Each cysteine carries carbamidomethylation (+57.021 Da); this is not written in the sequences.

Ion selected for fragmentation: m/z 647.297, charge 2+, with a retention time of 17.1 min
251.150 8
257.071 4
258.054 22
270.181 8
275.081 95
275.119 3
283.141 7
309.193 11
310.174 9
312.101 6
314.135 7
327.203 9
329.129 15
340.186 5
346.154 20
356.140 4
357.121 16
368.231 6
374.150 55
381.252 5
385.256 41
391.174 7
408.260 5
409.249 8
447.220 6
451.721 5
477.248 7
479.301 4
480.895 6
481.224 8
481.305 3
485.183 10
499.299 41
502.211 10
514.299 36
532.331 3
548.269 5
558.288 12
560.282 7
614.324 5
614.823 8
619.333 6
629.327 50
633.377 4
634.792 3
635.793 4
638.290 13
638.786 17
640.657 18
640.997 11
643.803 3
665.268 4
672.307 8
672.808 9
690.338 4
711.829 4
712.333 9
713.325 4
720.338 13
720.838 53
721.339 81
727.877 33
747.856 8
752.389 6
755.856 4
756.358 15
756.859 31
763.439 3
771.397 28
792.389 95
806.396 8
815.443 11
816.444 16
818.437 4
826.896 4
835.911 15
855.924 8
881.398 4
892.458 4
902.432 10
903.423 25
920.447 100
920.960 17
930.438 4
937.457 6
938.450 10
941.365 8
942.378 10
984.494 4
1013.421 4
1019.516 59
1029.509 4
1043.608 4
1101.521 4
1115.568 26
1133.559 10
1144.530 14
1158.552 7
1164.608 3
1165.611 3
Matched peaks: 920.447 -> y7 | 792.389 -> y6 | 275.081 -> b2 | 1019.516 -> y8 | 374.150 -> b3 | 629.327 -> y5 | 385.256 -> y3 | 514.299 -> y4 | 903.423 -> y7-NH3 | 258.054 -> b2-NH3 | 346.154 -> a3 | 638.786 -> precursor-NH3^2+ | 357.121 -> b3-NH3 | 638.290 -> precursor-H2O^2+ | 902.432 -> y7-H2O | 1133.559 -> y9 | 485.183 -> b4-NH3 | 502.211 -> b4 | 368.231 -> y3-NH3 | 340.186 -> int. EPL | 451.721 -> y7-H2O^2+ | 356.140 -> b3-H2O | 665.268 -> b5 | 257.071 -> b2-H2O
Proposed peptide: CNVQYDEPLR
Chance of being right: 99%
Formula: C54H84N16O19S | Share of listed intensity explained: 48% | Bonds covered: 7 of 9 | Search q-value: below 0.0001 | Source protein: Polyketide synthase type I (MXAN_4529, Q1D3S6) | Location: 1081-1090 | Species: Myxococcus xanthus | Residues the ladder does not order: P8-R10

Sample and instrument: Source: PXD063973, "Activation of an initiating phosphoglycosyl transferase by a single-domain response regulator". The origin of the sample is Myxococcus xanthus DK 1622. Recorded for this sample: strain: DK1622 background; material: cells. The peptides come from proteins digested with trypsin. Instrument = Orbitrap Exploris 480; fragmentation = HCD.